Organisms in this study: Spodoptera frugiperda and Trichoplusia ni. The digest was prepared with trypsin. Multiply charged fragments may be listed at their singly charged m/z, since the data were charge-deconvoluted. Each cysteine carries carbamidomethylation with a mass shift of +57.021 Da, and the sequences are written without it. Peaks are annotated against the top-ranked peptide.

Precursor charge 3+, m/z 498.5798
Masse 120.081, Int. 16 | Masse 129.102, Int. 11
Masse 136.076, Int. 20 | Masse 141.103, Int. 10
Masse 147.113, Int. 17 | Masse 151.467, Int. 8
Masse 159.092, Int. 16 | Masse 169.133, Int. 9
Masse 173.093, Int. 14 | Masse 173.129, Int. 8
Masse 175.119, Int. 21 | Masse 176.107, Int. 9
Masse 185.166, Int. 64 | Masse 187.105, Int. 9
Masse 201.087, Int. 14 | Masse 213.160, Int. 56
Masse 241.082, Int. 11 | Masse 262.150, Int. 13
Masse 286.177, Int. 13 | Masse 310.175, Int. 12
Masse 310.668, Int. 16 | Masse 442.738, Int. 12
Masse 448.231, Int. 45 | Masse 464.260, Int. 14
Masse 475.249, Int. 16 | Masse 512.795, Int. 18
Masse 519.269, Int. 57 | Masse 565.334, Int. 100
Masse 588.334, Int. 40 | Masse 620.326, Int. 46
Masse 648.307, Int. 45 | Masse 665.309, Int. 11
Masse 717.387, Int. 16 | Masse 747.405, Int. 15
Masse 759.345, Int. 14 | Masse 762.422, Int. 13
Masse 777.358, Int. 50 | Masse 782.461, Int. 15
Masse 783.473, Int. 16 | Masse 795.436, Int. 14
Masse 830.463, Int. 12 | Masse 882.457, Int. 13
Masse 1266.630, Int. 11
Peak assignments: 175.12 y1 +R, 262.15 y2 +S, 448.23 y3 +W, 519.27 y4 +A, 648.31 y5 +E, 777.36 y6 +E, 475.25 b5, 588.33 b6 +L, 717.39 b7 +E, 759.35 y6-H2O, 159.09 immonium W
Candidates:
* KTTSGLEEEAWSR - near certain, 99%
Bond coverage: 8 of 12 | Residues the ladder does not order: K1-G5